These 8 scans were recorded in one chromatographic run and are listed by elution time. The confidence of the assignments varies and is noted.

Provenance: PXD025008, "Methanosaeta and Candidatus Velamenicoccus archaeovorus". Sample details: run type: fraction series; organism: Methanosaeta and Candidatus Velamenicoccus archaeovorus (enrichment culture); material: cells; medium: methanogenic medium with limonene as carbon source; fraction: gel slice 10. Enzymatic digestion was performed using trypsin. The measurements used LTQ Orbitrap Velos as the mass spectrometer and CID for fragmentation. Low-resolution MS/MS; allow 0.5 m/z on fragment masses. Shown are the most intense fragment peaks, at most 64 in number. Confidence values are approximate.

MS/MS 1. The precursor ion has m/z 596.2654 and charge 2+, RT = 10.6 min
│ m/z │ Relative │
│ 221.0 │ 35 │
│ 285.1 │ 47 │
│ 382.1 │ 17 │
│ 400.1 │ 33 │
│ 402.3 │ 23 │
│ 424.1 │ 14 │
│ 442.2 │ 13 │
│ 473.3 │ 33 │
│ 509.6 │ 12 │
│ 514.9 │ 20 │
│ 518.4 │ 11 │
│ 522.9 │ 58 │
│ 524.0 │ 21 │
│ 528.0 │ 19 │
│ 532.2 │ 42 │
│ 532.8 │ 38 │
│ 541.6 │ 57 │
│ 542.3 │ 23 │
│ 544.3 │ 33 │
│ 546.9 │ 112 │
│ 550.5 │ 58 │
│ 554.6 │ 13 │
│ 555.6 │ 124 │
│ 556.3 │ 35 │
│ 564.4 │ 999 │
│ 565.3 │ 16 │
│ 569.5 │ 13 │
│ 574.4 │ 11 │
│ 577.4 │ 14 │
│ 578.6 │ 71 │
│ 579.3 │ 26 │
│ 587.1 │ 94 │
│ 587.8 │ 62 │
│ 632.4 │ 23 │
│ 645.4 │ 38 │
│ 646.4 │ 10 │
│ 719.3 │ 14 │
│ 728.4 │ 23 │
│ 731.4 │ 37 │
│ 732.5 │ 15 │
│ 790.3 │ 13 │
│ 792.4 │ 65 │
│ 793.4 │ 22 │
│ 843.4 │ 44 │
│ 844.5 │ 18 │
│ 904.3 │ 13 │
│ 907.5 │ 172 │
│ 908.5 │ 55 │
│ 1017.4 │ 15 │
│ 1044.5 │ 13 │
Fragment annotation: 402.3: y3 +NLR; 473.3: y4 +A; 544.3: y5 +A; 645.4: y6 +T; 792.4: y7 +M(+15.99); 907.5: y8 +D; 522.9: y9²⁺ +H; 285.1: b2 +M(+15.99)H; 400.1: b3 +D; 790.3: b7; 904.3: b8 +N; 1017.4: b9 +L; 587.1: p-H2O²⁺; 646.4: y6 13C; 793.4: y7 13C; 908.5: y8 13C
Proposed peptide: M(+15.99)HDM(+15.99)TAANLR (99%)

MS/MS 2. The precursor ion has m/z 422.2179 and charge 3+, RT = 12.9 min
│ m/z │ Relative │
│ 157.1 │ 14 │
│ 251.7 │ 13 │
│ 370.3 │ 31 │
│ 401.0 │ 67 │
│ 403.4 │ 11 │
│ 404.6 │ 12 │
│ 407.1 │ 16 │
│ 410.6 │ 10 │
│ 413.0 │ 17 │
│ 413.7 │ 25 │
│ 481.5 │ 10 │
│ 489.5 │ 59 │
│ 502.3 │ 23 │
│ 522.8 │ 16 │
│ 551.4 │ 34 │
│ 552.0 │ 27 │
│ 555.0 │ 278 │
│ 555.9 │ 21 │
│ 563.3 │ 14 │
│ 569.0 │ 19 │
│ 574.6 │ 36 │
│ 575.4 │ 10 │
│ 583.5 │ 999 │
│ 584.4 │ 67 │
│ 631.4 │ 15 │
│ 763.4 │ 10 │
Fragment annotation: 502.3: y4; 631.4: y5 +E; 489.5: y8²⁺ +M(+15.99)QA; 555.0: y9²⁺ +M; 370.3: y9³⁺; 583.5: y10²⁺ +G; 763.4: b7
Proposed peptide: VGMM(+15.99)QAEVQKK (70%); alternatively VGM(+15.99)MQAEVQKK (25%)

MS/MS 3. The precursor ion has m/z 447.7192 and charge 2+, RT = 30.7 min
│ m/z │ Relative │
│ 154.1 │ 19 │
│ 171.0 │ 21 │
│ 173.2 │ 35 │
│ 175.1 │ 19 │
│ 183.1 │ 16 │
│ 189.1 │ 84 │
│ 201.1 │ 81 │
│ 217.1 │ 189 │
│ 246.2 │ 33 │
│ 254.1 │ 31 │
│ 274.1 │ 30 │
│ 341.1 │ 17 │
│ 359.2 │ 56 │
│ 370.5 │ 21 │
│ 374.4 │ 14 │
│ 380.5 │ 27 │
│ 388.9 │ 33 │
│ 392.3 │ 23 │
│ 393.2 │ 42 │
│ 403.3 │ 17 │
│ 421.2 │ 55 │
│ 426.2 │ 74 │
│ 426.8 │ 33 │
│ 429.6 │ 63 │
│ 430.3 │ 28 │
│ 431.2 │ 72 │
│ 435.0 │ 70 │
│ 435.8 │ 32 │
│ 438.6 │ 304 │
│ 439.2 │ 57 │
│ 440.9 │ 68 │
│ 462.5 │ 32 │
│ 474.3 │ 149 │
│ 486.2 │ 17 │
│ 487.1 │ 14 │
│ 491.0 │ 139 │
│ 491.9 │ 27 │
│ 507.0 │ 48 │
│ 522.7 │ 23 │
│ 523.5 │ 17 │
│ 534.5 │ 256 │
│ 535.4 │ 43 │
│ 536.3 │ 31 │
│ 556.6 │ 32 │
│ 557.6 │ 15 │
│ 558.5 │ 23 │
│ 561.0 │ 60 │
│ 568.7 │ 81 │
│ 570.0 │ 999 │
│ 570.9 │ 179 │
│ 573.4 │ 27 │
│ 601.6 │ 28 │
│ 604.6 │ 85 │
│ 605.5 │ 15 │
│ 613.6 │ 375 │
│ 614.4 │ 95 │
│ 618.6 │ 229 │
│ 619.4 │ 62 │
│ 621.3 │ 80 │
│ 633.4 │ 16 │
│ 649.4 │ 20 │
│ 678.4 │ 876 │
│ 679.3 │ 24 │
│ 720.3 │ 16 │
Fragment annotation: 175.1: y1 +R; 359.2: y3 +IA; 474.3: y4 +D; 621.3: y5 +F; 678.4: y6 +G; 217.1: b2 +SE; 274.1: b3 +G; 421.2: b4 +F; 649.4: b6 +DI; 720.3: b7 +A; 189.1: a2; 393.2: a4; 438.6: p-H2O²⁺; 679.3: y6 13C
Proposed peptide: SEGFDIAR (99%)

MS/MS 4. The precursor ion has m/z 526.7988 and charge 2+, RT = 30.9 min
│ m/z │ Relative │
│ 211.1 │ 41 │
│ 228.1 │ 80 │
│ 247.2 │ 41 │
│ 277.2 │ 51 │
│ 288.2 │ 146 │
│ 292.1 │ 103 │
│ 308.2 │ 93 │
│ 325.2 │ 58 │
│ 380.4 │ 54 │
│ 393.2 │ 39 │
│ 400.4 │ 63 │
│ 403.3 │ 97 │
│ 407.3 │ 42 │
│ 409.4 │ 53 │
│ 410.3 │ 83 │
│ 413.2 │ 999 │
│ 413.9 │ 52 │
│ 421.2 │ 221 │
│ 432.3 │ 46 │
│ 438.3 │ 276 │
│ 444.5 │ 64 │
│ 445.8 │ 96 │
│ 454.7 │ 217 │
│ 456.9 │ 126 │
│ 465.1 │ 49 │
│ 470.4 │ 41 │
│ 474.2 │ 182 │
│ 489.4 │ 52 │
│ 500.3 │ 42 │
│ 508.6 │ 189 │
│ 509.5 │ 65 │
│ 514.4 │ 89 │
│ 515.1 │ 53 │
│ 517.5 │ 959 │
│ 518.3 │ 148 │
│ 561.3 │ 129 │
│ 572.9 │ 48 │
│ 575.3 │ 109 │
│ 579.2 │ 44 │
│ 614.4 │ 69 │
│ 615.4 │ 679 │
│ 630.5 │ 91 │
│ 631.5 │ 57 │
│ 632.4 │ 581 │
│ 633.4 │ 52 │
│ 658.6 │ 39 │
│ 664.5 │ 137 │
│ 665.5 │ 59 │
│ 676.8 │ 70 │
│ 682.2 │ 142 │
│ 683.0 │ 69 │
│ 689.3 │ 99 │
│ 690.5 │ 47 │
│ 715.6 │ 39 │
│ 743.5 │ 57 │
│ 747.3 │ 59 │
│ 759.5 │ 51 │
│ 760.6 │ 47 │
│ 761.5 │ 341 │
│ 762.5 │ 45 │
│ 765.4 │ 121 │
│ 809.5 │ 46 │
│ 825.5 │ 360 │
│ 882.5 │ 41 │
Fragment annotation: 421.2: y3 +VM(+15.99)R; 615.4: y5 +PP; 825.5: y7 +PL; 413.2: y7²⁺; 470.4: y8²⁺ +N; 228.1: b2 +IN; 325.2: b3 +P; 438.3: b4 +L; 632.4: b6 +PP; 403.3: y3-H2O; 500.3: y4-H2O; 211.1: b2-NH3; 308.2: b3-NH3; 614.4: b6-H2O; 410.3: a4; 517.5: p-H2O²⁺; 633.4: b6 13C
Proposed peptide: INPLPPVM(+15.99)R (95%)

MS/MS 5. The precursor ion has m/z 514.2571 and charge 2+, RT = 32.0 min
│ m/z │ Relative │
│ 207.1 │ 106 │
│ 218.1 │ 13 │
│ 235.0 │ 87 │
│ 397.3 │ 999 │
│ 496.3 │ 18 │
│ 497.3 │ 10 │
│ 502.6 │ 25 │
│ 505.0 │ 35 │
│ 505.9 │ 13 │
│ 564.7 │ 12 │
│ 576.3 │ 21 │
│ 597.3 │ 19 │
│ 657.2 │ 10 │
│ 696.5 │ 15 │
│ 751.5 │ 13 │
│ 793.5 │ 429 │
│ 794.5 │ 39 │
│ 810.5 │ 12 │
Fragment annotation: 793.5: y7; 397.3: y7²⁺; 235.0: b2 +SF; 810.5: b7; 576.3: b5-H2O; 207.1: a2; 794.5: y7 13C
Proposed peptide: SFPVYTDAK (99%)

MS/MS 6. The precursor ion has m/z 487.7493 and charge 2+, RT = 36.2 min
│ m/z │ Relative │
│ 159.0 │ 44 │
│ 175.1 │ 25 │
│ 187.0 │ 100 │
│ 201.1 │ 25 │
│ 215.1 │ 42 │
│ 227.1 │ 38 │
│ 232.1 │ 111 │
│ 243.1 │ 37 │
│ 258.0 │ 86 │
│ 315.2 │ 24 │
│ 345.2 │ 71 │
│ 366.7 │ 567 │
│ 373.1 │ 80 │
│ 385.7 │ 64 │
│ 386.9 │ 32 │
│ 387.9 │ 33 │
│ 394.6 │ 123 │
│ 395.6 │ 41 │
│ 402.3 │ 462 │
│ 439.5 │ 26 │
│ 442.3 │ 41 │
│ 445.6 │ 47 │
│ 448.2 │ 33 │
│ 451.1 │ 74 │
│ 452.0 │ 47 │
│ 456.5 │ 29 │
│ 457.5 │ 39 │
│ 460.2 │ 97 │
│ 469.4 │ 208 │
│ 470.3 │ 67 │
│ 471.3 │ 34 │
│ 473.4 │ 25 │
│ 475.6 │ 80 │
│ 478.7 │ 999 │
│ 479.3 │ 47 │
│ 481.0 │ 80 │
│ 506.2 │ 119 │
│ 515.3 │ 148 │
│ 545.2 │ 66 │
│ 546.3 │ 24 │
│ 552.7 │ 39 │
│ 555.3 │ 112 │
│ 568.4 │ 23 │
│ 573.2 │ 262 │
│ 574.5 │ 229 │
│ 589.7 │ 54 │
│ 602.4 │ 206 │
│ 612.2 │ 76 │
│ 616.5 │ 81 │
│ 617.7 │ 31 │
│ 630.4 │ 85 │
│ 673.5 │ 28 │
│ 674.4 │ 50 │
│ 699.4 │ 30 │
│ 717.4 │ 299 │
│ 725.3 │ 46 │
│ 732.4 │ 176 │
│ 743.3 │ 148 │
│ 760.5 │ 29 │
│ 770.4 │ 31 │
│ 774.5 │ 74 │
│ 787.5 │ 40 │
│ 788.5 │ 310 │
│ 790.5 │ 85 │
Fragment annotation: 175.1: y1 +R; 232.1: y2 +G; 402.3: y4 +GL; 515.3: y5 +L; 602.4: y6 +S; 717.4: y7 +D; 788.5: y8 +A; 187.0: b2 +DA; 373.1: b4 +AD; 460.2: b5 +S; 573.2: b6 +L; 630.4: b7 +G; 743.3: b8 +L; 215.1: y2-NH3; 699.4: y7-H2O; 770.4: y8-H2O; 555.3: b6-H2O; 725.3: b8-H2O; 159.0: a2; 478.7: p-H2O²⁺
Proposed peptide: DAADSLGLGR (99%)

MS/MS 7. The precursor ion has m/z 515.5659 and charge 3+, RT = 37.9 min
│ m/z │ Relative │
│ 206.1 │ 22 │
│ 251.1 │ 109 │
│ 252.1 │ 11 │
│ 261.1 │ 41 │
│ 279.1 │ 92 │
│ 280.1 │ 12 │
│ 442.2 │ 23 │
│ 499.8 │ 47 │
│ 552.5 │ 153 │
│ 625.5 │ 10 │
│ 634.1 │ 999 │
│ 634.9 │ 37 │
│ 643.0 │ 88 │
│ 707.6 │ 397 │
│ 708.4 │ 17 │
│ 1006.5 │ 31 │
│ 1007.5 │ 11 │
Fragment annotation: 552.5: y10²⁺; 634.1: y11²⁺ +Y; 707.6: y12²⁺ +F; 279.1: b2 +MF; 442.2: b3 +Y; 643.0: b11²⁺; 251.1: a2
Proposed peptide: MFYGEYAHGIDNK (90%)

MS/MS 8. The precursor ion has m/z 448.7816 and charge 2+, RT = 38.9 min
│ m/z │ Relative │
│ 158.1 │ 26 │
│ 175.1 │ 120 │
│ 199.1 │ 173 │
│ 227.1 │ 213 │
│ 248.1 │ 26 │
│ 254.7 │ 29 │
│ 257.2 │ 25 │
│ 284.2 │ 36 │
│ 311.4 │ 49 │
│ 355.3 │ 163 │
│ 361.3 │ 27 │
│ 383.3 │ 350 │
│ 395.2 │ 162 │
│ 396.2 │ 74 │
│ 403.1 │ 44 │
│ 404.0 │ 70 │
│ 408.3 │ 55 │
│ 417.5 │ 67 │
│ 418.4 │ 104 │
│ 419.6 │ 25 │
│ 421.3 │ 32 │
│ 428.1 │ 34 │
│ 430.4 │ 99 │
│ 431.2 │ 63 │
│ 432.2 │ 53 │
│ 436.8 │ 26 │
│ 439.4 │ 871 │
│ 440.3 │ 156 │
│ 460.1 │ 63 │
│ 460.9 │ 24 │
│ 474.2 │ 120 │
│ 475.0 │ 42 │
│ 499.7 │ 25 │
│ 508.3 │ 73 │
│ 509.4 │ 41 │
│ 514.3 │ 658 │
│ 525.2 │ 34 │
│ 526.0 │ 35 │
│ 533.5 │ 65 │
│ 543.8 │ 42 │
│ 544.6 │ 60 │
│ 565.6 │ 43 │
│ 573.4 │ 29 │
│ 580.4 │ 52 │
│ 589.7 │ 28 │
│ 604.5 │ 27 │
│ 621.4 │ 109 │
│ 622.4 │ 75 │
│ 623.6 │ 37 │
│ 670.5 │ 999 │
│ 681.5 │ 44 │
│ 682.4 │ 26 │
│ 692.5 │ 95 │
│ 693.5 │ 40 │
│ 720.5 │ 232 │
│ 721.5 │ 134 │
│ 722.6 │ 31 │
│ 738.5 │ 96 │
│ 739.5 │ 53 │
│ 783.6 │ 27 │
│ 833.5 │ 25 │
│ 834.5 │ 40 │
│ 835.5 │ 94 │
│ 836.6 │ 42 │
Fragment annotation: 175.1: y1 +R; 514.3: y4 +PLE; 670.5: y6 +GV; 783.6: y7 +I; 227.1: b2 +II; 284.2: b3 +G; 383.3: b4 +V; 158.1: y1-NH3; 199.1: a2; 355.3: a4; 439.4: p-H2O²⁺
Proposed peptide: IIGVPLER (95%)